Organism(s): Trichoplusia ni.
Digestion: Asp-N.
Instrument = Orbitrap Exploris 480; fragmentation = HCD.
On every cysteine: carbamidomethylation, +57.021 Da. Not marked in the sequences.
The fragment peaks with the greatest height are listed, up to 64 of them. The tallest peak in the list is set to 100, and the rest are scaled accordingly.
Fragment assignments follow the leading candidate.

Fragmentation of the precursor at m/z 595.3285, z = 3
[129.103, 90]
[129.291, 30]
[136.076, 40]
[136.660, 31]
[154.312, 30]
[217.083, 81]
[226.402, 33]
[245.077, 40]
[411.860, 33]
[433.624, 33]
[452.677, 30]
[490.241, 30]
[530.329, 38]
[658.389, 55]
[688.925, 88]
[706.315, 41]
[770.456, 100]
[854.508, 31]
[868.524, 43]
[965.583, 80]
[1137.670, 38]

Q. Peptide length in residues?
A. A total of 15 residues.

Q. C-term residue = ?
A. R, arginine.

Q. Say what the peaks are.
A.
136.076: immonium Y
217.083: a2+
245.077: b2+
530.329: y4+
658.389: y5+
688.925: y12++
706.315: b6+
770.456: y13++
868.524: y7+
965.583: y8+

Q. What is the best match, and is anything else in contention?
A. DEYAARLPPLQELLR
P(correct): 0.99

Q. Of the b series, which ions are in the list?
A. b2 and b6.

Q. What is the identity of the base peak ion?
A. The identity of the m/z 770.456 peak is y13++: the last 13 residues (YAARLPPLQELLR), charge 2+.

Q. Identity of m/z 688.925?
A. The peak at m/z 688.925 belongs to y12++, i.e. the last 12 residues (AARLPPLQELLR), charge 2+.

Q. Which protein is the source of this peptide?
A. THO complex subunit 2 (LOC113508377, A0A7E5X1X0), residues 785 to 799.